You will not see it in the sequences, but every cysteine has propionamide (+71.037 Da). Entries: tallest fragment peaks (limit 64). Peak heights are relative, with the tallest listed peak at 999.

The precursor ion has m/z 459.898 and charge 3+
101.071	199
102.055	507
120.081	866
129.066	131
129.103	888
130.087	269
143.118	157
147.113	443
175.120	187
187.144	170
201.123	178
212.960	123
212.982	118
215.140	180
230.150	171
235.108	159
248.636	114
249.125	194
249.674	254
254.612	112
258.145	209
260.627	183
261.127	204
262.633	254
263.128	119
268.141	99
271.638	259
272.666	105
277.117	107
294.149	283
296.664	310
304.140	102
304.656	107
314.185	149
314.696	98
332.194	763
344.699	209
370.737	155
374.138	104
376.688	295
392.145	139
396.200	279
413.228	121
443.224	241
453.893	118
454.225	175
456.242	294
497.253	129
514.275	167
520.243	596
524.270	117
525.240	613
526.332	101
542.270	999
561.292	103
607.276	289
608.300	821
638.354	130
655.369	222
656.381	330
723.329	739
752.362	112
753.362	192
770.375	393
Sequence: QRQELDFEGQK
Probability correct: 0.99
PTMs: none | Formula: C58H92N18O21 | Monoisotopic mass: 1376.6684 Da | Intensity explained: 63% | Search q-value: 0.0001 | Source protein: Phosphatidylcholine transfer protein (PCTP, P02720) | Protein positions: 119-129 | Order not fixed by the main ion series: Q1-Q3, F7-E8, G9-Q10
Interpreted peaks: 147.11 = y(1), 332.19 = y(3), 608.30 = y(5), 304.66 = y(5)^2+, 723.33 = y(6), 413.23 = b(3), 542.27 = b(4), 271.64 = b(4)^2+, 770.38 = b(6), 129.10 = y(1)-H2O, 130.09 = y(1)-NH3, 258.15 = y(2)-NH3, 314.19 = y(3)-H2O, 443.22 = y(4)-H2O, 268.14 = b(2)-NH3, 396.20 = b(3)-NH3, 525.24 = b(4)-NH3, 262.63 = b(4)-H2O^2+, 263.13 = b(4)-NH3^2+, 376.69 = b(6)-H2O^2+, 101.07 = a(1), 514.28 = a(4), 453.89 = parent-H2O^3+, 454.23 = parent-NH3^3+, 249.13 = int FE-CO, 277.12 = int FE, 374.14 = int DFE-H2O, 392.15 = int DFE, 102.06 = imm E, 120.08 = imm F

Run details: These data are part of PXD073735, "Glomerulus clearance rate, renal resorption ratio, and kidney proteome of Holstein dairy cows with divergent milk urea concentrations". In terms of species, the sample is from Bos taurus. The sample: strain: German Holstein; material: kidney cortex and medulla; medium: total mixed ration, 15% crude protein. Protease: trypsin. Acquisition was done on Q Exactive HF.